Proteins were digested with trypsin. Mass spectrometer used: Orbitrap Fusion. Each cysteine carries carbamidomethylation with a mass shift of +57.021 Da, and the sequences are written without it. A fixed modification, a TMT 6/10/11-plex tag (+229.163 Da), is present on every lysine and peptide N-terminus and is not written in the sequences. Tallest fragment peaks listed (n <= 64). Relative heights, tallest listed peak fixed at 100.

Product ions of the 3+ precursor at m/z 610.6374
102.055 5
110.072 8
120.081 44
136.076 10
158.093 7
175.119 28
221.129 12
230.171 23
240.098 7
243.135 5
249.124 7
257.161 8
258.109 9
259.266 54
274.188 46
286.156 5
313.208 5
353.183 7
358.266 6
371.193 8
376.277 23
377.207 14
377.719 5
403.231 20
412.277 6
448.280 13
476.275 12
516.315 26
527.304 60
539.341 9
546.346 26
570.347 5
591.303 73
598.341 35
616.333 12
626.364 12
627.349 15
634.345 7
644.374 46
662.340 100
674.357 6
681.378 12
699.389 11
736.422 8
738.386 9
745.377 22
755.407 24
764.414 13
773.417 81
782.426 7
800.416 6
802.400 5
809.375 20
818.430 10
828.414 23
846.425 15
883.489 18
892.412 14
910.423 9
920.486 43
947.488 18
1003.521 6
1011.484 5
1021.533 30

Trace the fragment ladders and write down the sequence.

The precursor at m/z 610.6374, charge 3+, has a neutral mass of 1828.890 Da.

y ions: C-terminus first, starting mass water plus a proton (19.018):
y1 175.119: +156.101 = R
y2 274.188: +99.069 = V
y3 403.231: +129.043 = E
y4 516.315: +113.084 = L/I
y5 644.374: +128.059 = Q
y6 773.417: +129.043 = E
y7 920.486: +147.069 = F
y8 1021.533: +101.047 = T
How far from the last y ion to MH+? 808.36 = unidentified residues

b fragments, read from the N-terminus, starting with one proton (1.007):
b1 377.207: +376.200 = M(+15.99) with the terminal +229.16
b2 476.275: +99.068 = V
b3 591.303: +115.028 = D
b4 662.340: +71.037 = A
b5 809.375: +147.035 = M(+15.99)
b6 910.423: +101.048 = T

Calculated mass 1828.890 Da; matched peptide M[Oxidation]VDAM[Oxidation]TFEQIEVR. Note that the steps do not separate L from I.

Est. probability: 99%
Fragment annotation:
175.12 y1
274.19 y2
403.23 y3
516.32 y4
644.37 y5
773.42 y6
920.49 y7
1021.53 y8
377.21 b1
476.28 b2
591.30 b3
662.34 b4
809.38 b5
910.42 b6
158.09 y1-17
257.16 y2-17
626.36 y5-18
627.35 y5-17
755.41 y6-18
1003.52 y8-18
412.28 b2-64
527.30 b3-64
598.34 b4-64
745.38 b5-64
846.43 b6-64
892.41 b6-18
448.28 a2
634.35 a4
221.13 int(TF-28)
240.10 int(EQ-18)
243.14 int(IE)
249.12 int(TF)
258.11 int(EQ)
353.18 int(EQI-18)
371.19 int(EQI)
102.06 immonium E
120.08 immonium F
230.17 tag ion